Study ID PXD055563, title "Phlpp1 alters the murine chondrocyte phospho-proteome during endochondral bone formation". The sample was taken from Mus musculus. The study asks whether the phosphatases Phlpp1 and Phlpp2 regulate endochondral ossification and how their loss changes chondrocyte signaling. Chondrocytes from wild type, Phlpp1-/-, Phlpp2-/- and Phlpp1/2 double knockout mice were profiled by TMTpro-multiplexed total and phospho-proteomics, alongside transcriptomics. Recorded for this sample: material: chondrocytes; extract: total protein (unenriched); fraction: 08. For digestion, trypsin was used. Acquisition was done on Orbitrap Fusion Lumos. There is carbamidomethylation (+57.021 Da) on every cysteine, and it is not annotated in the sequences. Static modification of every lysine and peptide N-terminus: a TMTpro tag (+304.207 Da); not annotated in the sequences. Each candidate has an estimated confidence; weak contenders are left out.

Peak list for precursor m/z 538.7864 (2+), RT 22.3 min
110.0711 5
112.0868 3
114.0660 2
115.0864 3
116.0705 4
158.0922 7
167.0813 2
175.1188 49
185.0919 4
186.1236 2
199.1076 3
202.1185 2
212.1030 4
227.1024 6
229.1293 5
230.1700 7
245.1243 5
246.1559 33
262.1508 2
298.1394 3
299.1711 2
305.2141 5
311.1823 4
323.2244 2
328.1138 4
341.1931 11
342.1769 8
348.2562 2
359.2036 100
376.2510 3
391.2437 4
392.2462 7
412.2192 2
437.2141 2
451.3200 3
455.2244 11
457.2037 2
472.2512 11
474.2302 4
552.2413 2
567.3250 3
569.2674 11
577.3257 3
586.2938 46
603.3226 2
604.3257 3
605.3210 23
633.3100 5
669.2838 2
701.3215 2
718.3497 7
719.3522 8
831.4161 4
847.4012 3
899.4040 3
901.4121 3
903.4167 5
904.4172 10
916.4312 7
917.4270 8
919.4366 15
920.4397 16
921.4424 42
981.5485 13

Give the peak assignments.
175.1188: y_1
246.1559: y_2
472.2512: y_4
586.2938: y_5
701.3215: y_6
376.2510: b_1
605.3210: b_3
831.4161: b_5
158.0922: y_1-17
229.1293: y_2-17
455.2244: y_4-17
569.2674: y_5-17
348.2562: a_1
577.3257: a_3
298.1394: int. PEA
112.0868: imm. R-17
305.2141: whole tag

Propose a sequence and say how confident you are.
1) ADNPEAR [98%]

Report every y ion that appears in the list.
y1, y2, y4, y5 and y6.

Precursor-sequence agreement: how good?
The theoretical value, m/z 538.7864, yields a relative error of 0.0 ppm.

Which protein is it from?
DNA excision repair protein ERCC-6-like (Ercc6l, Q8BHK9), residues 339 to 345.

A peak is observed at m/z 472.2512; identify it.
At m/z 472.2512: y_4, corresponding to the last 4 residues (PEAR), charge 1+.